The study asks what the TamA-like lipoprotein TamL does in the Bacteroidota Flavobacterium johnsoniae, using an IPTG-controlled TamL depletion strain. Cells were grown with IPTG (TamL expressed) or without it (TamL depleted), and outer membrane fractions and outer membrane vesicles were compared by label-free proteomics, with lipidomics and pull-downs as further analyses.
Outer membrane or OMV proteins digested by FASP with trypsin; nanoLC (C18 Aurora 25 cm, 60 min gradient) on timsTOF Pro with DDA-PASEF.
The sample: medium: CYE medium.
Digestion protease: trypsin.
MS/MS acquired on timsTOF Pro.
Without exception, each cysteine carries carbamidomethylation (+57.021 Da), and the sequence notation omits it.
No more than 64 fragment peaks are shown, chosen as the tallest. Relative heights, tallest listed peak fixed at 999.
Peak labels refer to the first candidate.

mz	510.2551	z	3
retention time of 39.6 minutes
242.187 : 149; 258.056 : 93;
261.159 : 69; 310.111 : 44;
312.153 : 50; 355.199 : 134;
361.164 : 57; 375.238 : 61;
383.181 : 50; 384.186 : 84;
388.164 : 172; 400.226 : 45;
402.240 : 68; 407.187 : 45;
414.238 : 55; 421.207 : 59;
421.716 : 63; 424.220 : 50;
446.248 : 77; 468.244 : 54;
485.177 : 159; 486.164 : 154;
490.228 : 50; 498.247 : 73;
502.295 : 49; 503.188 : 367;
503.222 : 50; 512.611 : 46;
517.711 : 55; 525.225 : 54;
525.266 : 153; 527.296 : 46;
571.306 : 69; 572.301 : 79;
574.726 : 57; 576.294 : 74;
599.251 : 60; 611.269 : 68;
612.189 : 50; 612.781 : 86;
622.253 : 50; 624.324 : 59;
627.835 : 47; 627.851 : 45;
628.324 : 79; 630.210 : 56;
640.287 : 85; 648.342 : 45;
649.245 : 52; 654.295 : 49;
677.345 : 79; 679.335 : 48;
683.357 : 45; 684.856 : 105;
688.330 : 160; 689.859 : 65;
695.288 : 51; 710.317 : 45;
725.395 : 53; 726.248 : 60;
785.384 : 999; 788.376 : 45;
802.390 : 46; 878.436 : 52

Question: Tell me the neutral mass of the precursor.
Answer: Taking the proton mass 1.00728 off the m/z and then multiplying by 3 gives 1527.743 Da.

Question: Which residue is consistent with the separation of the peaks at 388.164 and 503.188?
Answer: The residue mass of aspartate (D) is 115.027, which matches the gap of 115.024.

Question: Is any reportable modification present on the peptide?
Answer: Negative.

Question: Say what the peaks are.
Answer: {"y2": 261.159, "y3": 424.220, "y4": 525.266, "y5": 688.330, "y6": 785.384, "y9(2+)": 571.306, "y10(2+)": 627.835, "y11(2+)": 684.856, "b3": 388.164, "b4": 503.188, "b7(2+)": 421.207, "y3-NH3": 407.187, "y6-H2O(2+)": 384.186, "b2-NH3": 258.056, "b4-H2O": 485.177, "b4-NH3": 486.164, "b5-NH3": 599.251, "internal LK": 242.187}

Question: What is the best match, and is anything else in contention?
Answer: CNLDLKPYTYNK (confident, 99%)

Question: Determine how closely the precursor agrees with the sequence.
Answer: Error in ppm: +2.8 (calculated m/z 510.2537).